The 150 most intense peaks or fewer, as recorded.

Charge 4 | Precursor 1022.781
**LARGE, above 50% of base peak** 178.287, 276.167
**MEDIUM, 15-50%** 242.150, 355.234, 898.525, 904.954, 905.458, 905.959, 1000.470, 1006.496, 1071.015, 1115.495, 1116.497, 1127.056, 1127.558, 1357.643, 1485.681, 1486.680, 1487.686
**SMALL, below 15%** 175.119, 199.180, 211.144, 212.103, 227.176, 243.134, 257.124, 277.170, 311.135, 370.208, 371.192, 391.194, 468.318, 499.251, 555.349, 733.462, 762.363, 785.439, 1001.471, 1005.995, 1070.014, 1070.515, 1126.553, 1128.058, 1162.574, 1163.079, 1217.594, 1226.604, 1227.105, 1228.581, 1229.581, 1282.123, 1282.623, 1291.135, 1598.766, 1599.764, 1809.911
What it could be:
  LLQLSTLELQQELQQALESNPLLEQIDTHEEIDTR: high
Monoisotopic mass: 4087.0961 Da | Share of listed intensity explained: 64% | Backbone bonds with an ion: 17 of 34 | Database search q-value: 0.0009 | Protein's organism: Escherichia coli | Measured neutral mass: 4087.095 Da | Stretches of unproven order: T6-E8, L9-A16, E18-N20, P21-L22, E24-Q25, T28-H29, E30-I32
Peak identities: 175.12 [y1 +R], 276.17 [y2 +T], 391.19 [y3 +D], 762.36 [y6 +EEI], 1000.47 [y8 +TH], 1115.50 [y9 +D], 1228.58 [y10 +I], 1485.68 [y12 +EQ], 1598.77 [y13 +L], 904.95 [y15++ +PL], 1070.01 [y18++ +ESN], 1126.55 [y19++ +L], 227.18 [b2 +LL], 355.23 [b3 +Q], 468.32 [b4 +L], 555.35 [b5 +S], 898.53 [b8 +TLE], 1217.59 [y21-NH3++], 199.18 [a2], 211.14 [int(PL)], 212.10 [int(NP)], 242.15 [int(LQ)], 243.13 [int(LE)], 257.12 [int(QQ)], 370.21 [int(LQQ)], 371.19 [int(ELQ)], 499.25 [int(ELQQ)], 277.17 [y2 isotope], 905.46 [y15++ isotope], 905.96 [y15++ 2nd isotope], 1001.47 [y8 isotope], 1070.52 [y18++ isotope], 1071.02 [y18++ 2nd isotope], 1116.50 [y9 isotope], 1229.58 [y10 isotope], 1486.68 [y12 isotope], 1487.69 [y12 2nd isotope], 1599.76 [y13 isotope]

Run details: Sample: Escherichia coli. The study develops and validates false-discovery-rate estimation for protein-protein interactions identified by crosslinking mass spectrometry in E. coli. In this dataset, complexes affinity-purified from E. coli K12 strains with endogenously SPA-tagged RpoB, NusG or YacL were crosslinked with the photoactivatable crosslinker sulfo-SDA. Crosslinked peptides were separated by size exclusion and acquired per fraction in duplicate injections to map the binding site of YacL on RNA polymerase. Sample details: run type: fraction series; strain: K12; material: affinity pull-down eluate from cell lysate; genotype: SPA-tagged yacL; treatment: anti-FLAG pull-down, bait YacL; extract: sulfo-SDA crosslinked tryptic peptides, peptide size exclusion fraction; fraction: SEC fraction 05. Proteins were digested with trypsin. Data acquired on Orbitrap Fusion Lumos.